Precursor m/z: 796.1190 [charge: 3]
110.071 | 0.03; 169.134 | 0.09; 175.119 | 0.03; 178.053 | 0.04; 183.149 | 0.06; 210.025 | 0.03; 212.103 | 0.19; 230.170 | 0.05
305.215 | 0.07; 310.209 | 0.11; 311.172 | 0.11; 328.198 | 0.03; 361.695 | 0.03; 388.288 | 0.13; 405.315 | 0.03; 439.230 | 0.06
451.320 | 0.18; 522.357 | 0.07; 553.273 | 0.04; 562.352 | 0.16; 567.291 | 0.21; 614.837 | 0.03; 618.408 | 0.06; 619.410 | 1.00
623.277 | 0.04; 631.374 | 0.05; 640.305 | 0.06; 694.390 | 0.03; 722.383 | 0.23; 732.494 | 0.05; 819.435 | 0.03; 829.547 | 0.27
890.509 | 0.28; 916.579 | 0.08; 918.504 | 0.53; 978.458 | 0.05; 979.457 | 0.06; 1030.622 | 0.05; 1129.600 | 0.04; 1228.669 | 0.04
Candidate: K(tmtpro)EC(cam)PVPNVQNSPIPAK(tmtpro)
Assignment confidence: high, 98%
Alternatives: none
Modifications: a TMTpro tag on K1, carbamidomethylation on C3 and a TMTpro tag on K16
Chemical formula: C93[13C]14H178N24[15N]4O30S
Monoisotopic mass: 2385.3335 Da
Share of listed intensity explained: 80%
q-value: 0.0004
Taxon: Mus musculus
Precursor neutral mass: 2385.335 Da
Stretches of unproven order: K1-E2, P6-N7
Interpreted peaks:
212.103 → int(PN)
305.215 → whole tag
310.209 → y3^2+
311.172 → int(VPN)
361.695 → b3^2+
405.315 → a1
439.230 → int(PNVQ)
451.320 → y1
522.357 → y2
553.273 → int(PNVQN)
562.352 → b2
614.837 → b8^2+
619.410 → y3
640.305 → int(PNVQNS)
694.390 → a3
722.383 → b3
732.494 → y4
819.435 → b4
829.547 → y5
890.509 → a5
916.579 → y6
918.504 → b5
1030.622 → y7
1129.600 → b7
1228.669 → b8

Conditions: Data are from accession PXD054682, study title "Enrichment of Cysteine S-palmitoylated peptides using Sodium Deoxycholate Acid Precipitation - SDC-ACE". The study's record names Acyrthosiphon pisum and Mus musculus. Recorded for this sample: material: tissue membrane protein fraction (pooled TMT mix of six tissues); tmt channels: kidney, heart, brain, liver, brown adipose tissue, white adipose tissue (2 replicates each), tissue mixture; extract: SDC-ACE enriched de-palmitoylated peptides; method: TMTpro labelling, high pH RP fractionation, Orbitrap Exploris 480, HCD; fraction: high pH fraction 05. Digested with trypsin. Precursor fragmentation: HCD.